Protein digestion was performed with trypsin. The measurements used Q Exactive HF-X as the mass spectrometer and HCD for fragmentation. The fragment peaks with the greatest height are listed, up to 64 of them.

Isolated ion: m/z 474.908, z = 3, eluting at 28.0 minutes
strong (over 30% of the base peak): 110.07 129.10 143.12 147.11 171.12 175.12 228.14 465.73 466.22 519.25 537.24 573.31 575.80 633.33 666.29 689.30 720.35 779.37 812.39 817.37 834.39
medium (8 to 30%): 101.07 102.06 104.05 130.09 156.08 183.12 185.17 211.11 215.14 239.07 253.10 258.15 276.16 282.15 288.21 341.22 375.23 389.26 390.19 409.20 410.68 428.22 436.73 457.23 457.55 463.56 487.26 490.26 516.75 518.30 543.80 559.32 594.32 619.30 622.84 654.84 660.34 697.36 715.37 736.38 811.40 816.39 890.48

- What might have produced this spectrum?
  NGTLM[+15.9949]EKDETIR
Match probability: 0.99

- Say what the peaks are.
  102.06  imm. E
104.05  imm. M
175.12  y1+
288.21  y2+
389.26  y3+
436.73  y7-H2O++
487.26  y8-CH4SO++
518.30  y4+
519.25  y8++
543.80  y9-CH4SO++
575.80  y9++
622.84  y11-CH4SO++
633.33  y5+
654.84  y11++
890.48  y7+
Probable second peptide in the scan: LNTEDVEK (2+, m/z 474.25): y1+ 147.11, b2+ 228.14, y2+ 276.16, y3+ 375.23, y4+ 490.26, y5+ 619.30, y6+ 720.35, y7+ 834.39